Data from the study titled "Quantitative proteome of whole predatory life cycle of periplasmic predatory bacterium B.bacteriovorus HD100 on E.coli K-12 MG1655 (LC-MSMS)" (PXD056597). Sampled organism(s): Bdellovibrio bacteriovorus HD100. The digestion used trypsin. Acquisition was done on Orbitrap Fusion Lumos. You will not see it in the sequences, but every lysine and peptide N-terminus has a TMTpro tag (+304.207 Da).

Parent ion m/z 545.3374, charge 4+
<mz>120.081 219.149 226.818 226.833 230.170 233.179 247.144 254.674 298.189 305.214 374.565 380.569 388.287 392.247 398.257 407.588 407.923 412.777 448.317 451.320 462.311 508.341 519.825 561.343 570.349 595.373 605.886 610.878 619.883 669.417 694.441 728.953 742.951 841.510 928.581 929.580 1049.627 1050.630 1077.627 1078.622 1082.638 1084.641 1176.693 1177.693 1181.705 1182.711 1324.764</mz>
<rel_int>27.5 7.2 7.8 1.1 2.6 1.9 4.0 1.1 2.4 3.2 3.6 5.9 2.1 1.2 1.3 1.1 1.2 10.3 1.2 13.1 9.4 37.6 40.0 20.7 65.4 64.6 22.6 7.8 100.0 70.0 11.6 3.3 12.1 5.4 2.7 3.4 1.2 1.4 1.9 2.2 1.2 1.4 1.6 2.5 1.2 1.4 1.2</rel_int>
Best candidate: SKVDTVVFVSGK - 99%
Elemental formula: C81[13C]21H171N17[15N]6O27 | Error: -1.7 ppm | Matched intensity: 87% | Bonds covered: 11 of 11 | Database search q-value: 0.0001 | Protein: oxoglutarate dehydrogenase (succinyl-transferring) (sucA, Q6MJP2) | Residues: 778-789 | Species: Bdellovibrio bacteriovorus | Stretches of unproven order: none
Peak labels:
m/z 451.320: y1+
m/z 508.341: y2+
m/z 254.674: y2++
m/z 595.373: y3+
m/z 298.189: y3++
m/z 694.441: y4+
m/z 841.510: y5+
m/z 392.247: b1+
m/z 412.777: b2++
m/z 462.311: b3++
m/z 519.825: b4++
m/z 570.349: b5++
m/z 619.883: b6++
m/z 669.417: b7++
m/z 742.951: b8++
m/z 561.343: b5-H2O++
m/z 610.878: b6-H2O++
m/z 219.149: int VF-CO
m/z 247.144: int VF
m/z 120.081: imm. F
m/z 305.214: intact tag